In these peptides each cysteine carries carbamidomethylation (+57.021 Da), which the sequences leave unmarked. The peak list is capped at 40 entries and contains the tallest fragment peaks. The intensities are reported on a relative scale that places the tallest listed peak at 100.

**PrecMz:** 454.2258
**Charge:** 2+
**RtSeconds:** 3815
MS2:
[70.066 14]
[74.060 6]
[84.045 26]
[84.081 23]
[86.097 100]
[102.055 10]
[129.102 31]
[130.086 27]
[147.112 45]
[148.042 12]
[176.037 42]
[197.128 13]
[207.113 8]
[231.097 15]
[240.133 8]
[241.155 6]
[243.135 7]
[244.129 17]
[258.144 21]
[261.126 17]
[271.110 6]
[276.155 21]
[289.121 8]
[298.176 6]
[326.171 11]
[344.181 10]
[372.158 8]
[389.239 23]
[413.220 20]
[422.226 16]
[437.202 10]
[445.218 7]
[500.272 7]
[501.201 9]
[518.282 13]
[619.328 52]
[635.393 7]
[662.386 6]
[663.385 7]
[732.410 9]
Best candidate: (fo)-M(ox)LTELEK
Conf.: highly likely, 90%
Molecular formula: C38H66N8O15S; Calculated monoisotopic mass: 906.4368 Da; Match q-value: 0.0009; Protein: Protein S100-A8 (S100A8, P05109); Protein positions: 1-7; Protein's organism: Homo sapiens
Interpreted peaks:
147.112,y1 +K
276.155,y2 +E
389.239,y3 +L
518.282,y4 +E
619.328,y5 +T
732.410,y6 +L
176.037,b1 +(fo)-M(ox)
289.121,b2 +L
129.102,y1-H2O
130.086,y1-NH3
258.144,y2-H2O
500.272,y4-H2O
271.110,b2-H2O
326.171,b3-CH4SO
372.158,b3-H2O
501.201,b4-H2O
148.042,a1
261.126,a2
422.226,p-CH4SO++
445.218,p-H2O++
231.097,internal TE
243.135,internal EL
344.181,internal LTE
74.060,T immonium
84.045,E-H2O immonium
84.081,K-NH3 immonium
86.097,L/I immonium
102.055,E immonium

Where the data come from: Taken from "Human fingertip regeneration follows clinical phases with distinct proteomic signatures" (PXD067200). Sample from Homo sapiens. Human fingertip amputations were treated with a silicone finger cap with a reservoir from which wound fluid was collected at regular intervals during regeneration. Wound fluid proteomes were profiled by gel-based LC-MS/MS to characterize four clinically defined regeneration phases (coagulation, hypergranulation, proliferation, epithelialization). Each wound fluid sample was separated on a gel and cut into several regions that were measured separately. The sample: material: wound fluid; clinical group: fingertip amputation wound; treatment: silicone finger cap. Protease used: trypsin. MS instrument: Q Exactive HF.